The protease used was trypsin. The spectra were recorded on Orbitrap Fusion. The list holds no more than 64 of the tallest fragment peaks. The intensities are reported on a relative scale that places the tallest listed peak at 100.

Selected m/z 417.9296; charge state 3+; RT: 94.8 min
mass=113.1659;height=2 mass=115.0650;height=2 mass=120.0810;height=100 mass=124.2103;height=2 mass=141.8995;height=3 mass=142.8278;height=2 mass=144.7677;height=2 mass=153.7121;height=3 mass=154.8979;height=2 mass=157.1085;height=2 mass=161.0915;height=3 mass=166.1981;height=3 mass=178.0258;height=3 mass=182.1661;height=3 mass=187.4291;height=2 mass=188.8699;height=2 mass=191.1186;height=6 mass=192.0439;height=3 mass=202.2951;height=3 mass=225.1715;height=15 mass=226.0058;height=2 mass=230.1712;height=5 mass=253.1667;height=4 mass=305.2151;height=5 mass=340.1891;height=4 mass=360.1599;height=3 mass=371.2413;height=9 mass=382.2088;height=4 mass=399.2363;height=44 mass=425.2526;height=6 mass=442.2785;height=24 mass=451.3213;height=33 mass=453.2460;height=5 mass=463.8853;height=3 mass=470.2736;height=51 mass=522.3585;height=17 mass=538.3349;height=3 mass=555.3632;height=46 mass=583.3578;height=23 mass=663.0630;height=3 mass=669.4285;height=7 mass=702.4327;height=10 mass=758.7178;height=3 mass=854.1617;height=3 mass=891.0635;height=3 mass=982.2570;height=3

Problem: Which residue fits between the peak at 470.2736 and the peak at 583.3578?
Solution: For a gap of 113.0842, the match is leucine or isoleucine (L/I), with residue mass 113.0841.

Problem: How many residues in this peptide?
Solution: 8 residues in total.

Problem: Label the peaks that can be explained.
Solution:
120.0810: immonium F
191.1186: b3-H2O 2+
253.1667: b2-NH3
305.2151: intact tag
371.2413: a3
382.2088: b3-NH3
399.2363: b3
442.2785: a4
451.3213: y1
453.2460: b4-NH3
470.2736: b4
522.3585: y2
555.3632: a5
583.3578: b5
669.4285: y3

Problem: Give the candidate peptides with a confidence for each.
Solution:
#1 RIEAIFAK(tmtpro) 99%

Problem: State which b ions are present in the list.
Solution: b3, b4 and b5.